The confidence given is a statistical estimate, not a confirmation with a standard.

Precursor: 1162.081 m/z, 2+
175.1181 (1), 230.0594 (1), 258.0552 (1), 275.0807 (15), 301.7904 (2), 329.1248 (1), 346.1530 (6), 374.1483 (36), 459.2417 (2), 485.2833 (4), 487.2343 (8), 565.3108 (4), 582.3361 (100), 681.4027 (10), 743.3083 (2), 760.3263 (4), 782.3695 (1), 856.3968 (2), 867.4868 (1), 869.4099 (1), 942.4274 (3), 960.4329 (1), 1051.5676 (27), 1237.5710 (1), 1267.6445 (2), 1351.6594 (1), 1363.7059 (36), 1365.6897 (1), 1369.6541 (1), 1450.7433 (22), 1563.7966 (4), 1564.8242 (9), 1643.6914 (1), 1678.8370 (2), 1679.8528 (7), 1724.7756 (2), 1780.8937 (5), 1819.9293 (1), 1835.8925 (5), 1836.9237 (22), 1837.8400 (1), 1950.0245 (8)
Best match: C[+57.0215]NVIGTDISPSQPSWVPPNVR, secure
Formula: C101H159N29O32S
Calculated mass: 2322.1427 Da
Matched intensity: 88%
Bonds covered: 14 of 20
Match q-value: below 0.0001
Taxon: Sordaria macrospora
Neutral mass: 2322.147 Da
Order not fixed by the main ion series: C1-N2, G5-T6, P10-Q12, P18-V20
What each peak is:
582.3361,y5
1363.7059,y12
374.1483,b3
1051.5676,y9
1836.9237,y17
1450.7433,y13
275.0807,b2
681.4027,y6
487.2343,b4
1950.0245,y18
346.1530,a3
565.3108,y5-NH3
760.3263,b7
485.2833,y4
942.4274,b9-H2O
459.2417,a4
1678.8370,y15
1724.7756,b16-NH3
743.3083,b7-NH3
856.3968,b8-NH3
960.4329,b9
175.1181,y1
867.4868,y7
258.0552,b2-NH3
1369.6541,b13
1819.9293,y17-NH3

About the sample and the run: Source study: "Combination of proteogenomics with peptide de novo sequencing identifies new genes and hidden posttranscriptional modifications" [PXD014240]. The sample originates from Sordaria macrospora. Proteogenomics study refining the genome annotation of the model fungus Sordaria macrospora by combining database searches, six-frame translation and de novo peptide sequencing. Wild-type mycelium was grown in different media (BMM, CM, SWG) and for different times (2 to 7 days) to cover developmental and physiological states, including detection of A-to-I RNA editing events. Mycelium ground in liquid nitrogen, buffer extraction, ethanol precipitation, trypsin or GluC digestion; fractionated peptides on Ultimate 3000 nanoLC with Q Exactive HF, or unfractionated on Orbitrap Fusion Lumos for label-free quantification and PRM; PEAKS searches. Experimental condition: strain: R19027 (wild type); genotype: wild type; genome: PRJNA391581; material: mycelium; time: 7 days; medium: BMM liquid medium; method: trypsin digestion, pH 8. The digestion used trypsin.